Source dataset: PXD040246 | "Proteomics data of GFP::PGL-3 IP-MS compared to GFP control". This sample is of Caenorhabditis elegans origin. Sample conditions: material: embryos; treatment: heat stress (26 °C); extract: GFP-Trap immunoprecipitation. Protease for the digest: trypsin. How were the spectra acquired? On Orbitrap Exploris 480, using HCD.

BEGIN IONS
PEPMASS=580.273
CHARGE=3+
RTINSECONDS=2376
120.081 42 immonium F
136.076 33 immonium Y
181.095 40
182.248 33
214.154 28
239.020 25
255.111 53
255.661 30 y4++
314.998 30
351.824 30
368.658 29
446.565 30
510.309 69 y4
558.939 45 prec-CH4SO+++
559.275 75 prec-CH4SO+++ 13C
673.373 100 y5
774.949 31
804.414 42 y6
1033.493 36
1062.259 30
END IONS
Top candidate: M[Oxidation]PFDTVNNMYHVVR
Match confidence: 0.55